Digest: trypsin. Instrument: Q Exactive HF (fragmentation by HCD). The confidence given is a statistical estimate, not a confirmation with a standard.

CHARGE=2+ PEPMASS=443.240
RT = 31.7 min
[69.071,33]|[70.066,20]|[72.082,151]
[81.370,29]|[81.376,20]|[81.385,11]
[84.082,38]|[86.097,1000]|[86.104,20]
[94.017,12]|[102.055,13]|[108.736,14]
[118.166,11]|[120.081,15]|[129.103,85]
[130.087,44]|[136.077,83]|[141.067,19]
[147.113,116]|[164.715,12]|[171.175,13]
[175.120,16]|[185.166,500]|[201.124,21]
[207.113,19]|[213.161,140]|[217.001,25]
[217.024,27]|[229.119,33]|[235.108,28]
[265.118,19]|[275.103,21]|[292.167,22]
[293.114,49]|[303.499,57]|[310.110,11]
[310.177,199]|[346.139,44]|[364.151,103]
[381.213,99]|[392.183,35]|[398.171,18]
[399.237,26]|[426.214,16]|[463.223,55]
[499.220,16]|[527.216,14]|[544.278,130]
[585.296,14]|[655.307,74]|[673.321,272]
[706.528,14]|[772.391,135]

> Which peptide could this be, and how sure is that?
1) IVEYAYK (99%)

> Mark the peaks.
* 147.11 = y1 +K
* 310.18 = y2 +Y
* 381.21 = y3 +A
* 544.28 = y4 +Y
* 673.32 = y5 +E
* 772.39 = y6 +V
* 213.16 = b2 +IV
* 129.10 = y1-H2O
* 130.09 = y1-NH3
* 292.17 = y2-H2O
* 655.31 = y5-H2O
* 185.17 = a2
* 201.12 = int VE-CO
* 207.11 = int YA-CO
* 229.12 = int VE
* 235.11 = int YA
* 265.12 = int EY-CO
* 275.10 = int EY-H2O
* 293.11 = int EY
* 346.14 = int EYA-H2O
* 364.15 = int EYA
* 392.18 = int VEY
* 398.17 = int YAY
* 463.22 = int VEYA
* 527.22 = int EYAY
* 72.08 = imm V
* 84.08 = imm K-NH3
* 86.10 = imm L/I
* 102.06 = imm E
* 136.08 = imm Y

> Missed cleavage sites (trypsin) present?
No.

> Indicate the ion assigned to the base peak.
What appears at m/z 86.097 is imm L/I, namely the immonium ion of leucine or isoleucine.

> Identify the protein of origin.
Malic enzyme (Men, Q9NIW2), residues 721 to 727; number of other genes with the same peptide: 8.